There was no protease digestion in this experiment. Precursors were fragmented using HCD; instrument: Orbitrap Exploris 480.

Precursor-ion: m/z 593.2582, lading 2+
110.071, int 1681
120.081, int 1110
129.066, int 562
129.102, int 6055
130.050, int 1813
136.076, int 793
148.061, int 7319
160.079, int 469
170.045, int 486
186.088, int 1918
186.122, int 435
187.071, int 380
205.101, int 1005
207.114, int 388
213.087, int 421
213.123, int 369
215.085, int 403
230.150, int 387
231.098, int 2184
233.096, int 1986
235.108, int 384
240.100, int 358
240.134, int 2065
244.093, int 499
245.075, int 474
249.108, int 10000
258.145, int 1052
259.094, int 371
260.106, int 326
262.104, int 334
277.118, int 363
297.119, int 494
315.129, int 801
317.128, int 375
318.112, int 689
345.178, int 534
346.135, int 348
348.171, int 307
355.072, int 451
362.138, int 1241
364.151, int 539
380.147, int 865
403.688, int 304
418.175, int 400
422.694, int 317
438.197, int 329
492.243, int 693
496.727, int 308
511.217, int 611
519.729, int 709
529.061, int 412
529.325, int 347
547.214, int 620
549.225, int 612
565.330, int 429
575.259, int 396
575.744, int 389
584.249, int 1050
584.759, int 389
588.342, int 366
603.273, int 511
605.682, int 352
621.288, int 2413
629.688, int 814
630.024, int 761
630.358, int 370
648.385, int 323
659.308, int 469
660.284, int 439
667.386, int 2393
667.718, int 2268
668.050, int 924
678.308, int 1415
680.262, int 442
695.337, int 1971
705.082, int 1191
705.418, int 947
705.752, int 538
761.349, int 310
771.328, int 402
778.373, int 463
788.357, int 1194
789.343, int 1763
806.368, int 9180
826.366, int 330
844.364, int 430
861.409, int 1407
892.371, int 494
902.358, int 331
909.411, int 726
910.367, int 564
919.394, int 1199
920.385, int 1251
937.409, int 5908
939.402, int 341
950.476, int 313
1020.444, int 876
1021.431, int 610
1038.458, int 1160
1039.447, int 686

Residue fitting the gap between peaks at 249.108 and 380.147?
Difference 131.039, in line with methionine (M) (residue mass 131.040).

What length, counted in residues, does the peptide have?
A total of 10 residues.

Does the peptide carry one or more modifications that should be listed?
No.

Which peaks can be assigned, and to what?
Imm-F	120.081
y1-H2O	130.050
y1	148.061
int(GQ)	186.088
int(EG)	187.071
int(MT-CO)	205.101
int(SF-CO)	207.114
int(MT-H2O)	215.085
a2	230.150
y2-H2O	231.098
int(MT)	233.096
int(SF)	235.108
b2-H2O	240.134
y2	249.108
b2	258.145
int(QM)	260.106
int(FE)	277.118
int(EGQ-H2O)	297.119
int(EGQ)	315.129
int(GQM)	317.128
b3	345.178
y3-H2O	362.138
int(ESF)	364.151
y3	380.147
b7++	403.688
int(GQMT)	418.175
b4	492.243
b9-NH3++	511.217
b9++	519.729
y5-H2O	547.214
prec-H2O++	584.249
b5-H2O	603.273
b5	621.288
b6	678.308
a7	778.373
b7-H2O	788.357
b7-NH3	789.343
b7	806.368
a8	909.411
y8-H2O	910.367
b8-H2O	919.394
b8-NH3	920.385
b8	937.409
b9-H2O	1020.444
b9-NH3	1021.431
b9	1038.458

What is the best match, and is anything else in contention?
KESFEGQMTE (very strong)

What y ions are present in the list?
y1, y2 and y3.

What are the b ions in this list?
b2, b3, b4, b5, b6, b7, b8 and b9.

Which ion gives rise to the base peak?
m/z 249.108 = y2; the last 2 residues (TE), charge 1+.